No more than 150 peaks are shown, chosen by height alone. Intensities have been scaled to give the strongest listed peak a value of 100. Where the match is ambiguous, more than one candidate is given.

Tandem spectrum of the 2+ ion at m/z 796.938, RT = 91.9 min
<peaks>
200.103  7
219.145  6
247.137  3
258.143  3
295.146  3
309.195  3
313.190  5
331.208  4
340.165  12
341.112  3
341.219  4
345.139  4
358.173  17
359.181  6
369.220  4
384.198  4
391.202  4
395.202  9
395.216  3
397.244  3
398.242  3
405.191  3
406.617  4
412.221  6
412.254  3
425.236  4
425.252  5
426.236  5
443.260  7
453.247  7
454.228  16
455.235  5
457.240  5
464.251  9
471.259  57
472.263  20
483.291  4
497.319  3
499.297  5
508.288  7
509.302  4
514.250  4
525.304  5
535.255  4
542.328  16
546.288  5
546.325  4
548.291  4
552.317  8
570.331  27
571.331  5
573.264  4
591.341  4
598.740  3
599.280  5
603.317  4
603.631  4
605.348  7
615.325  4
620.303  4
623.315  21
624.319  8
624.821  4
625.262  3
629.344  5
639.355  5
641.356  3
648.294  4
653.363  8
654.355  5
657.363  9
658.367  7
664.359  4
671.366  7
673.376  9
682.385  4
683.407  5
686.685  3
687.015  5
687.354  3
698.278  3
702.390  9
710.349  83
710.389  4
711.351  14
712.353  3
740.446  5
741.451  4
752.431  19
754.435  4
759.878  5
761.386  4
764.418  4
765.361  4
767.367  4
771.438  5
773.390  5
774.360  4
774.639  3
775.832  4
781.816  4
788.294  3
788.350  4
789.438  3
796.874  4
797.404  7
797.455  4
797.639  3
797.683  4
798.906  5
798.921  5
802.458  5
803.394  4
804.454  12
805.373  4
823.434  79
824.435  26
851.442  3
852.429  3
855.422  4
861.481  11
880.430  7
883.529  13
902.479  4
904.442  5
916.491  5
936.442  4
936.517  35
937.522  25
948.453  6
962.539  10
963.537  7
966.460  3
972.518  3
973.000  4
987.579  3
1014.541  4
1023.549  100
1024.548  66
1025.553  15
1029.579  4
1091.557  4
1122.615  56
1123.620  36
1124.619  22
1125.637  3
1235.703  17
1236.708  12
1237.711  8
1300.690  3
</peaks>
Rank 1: SAAQLVSLLSDLYGR
Estimated confidence: 0.99
Lower-ranked matches: none in contention
Modified residues: none; Theoretical neutral mass: 1591.8570 Da; Matched intensity: 66%; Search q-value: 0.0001; Measured neutral mass: 1591.861 Da; Residues whose order the peaks leave open: S1-A3, Y13-R15
Assignments: int. AQ at 200.10, int. AQL at 313.19, b4-H2O at 340.17, int. QLV at 341.22, b4 at 358.17, y3 at 395.20, y7++ at 412.22, int. AQLV at 412.25, a5 at 443.26, b5-H2O at 453.25, b5-NH3 at 454.23, b5-NH3 iso1 at 455.24, b5 at 471.26, b5 iso1 at 472.26, y4 at 508.29, a6 at 542.33, b6-H2O at 552.32, b6 at 570.33, b6 iso1 at 571.33, y5 at 623.32, y5 iso1 at 624.32, b7-H2O at 639.36, b7 at 657.36, b7 iso1 at 658.37, y12-H2O++ at 673.38, y12++ at 682.39, y6 at 710.35, y6 iso1 at 711.35, y6 iso2 at 712.35, b8-H2O at 752.43, y7 at 823.43, y7 iso1 at 824.44, b9 at 883.53, y8 at 936.52, y8 iso1 at 937.52, y9 at 1023.55, y9 iso1 at 1024.55, y9 iso2 at 1025.55, y10 at 1122.62, y10 iso1 at 1123.62, y10 iso2 at 1124.62, y11 at 1235.70, y11 iso1 at 1236.71, y11 iso2 at 1237.71

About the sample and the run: Species: Adineta vaga. Sample details: material: whole animal soluble protein extract. The digest was prepared with trypsin. The instrument used was timsTOF Pro.